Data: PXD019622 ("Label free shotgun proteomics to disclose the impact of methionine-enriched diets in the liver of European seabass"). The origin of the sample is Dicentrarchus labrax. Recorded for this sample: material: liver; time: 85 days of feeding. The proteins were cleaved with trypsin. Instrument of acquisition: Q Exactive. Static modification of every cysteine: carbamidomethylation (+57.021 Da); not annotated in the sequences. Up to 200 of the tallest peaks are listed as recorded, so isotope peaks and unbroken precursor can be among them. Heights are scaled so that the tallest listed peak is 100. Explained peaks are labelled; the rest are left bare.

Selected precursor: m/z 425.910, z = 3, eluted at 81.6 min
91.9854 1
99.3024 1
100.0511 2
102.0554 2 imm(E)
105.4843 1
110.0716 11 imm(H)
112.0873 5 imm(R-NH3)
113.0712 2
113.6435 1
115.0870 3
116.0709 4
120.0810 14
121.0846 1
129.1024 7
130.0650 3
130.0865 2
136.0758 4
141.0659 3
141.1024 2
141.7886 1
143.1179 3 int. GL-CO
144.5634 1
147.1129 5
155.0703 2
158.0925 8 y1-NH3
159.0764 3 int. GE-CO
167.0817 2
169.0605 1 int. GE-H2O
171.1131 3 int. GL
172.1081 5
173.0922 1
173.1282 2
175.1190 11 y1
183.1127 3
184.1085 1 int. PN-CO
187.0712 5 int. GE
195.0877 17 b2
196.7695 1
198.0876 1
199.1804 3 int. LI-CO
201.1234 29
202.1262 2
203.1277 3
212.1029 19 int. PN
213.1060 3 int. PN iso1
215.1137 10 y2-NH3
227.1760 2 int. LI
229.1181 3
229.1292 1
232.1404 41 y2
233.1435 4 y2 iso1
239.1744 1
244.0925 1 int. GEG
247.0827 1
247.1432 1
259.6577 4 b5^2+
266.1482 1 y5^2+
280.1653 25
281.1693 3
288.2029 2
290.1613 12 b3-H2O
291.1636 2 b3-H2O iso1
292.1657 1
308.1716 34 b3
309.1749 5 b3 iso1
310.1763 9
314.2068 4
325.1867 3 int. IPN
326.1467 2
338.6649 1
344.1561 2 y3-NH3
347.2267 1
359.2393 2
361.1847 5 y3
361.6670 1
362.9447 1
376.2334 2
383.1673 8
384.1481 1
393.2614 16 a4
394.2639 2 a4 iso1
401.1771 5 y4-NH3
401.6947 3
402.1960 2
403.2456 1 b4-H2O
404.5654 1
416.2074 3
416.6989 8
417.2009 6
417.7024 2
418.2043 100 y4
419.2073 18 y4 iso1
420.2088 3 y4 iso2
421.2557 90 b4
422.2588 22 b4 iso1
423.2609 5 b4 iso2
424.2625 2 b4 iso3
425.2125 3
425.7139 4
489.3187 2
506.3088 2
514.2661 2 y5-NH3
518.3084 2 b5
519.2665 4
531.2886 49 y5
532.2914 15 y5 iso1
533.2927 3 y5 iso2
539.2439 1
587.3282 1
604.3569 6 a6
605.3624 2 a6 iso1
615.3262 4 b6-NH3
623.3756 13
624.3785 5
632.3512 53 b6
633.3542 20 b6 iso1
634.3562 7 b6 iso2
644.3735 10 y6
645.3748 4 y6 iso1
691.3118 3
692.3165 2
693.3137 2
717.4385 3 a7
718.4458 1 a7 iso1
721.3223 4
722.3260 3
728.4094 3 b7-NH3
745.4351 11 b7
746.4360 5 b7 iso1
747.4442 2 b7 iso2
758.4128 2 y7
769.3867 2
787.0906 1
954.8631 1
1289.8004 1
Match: HGLIPNLLGEGR
Reliability: high, 99%
Other candidates: n/a
Molecular formula: C56H94N18O16; Monoisotopic mass: 1274.7095 Da; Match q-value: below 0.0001; Order not fixed by the main ion series: H1-G2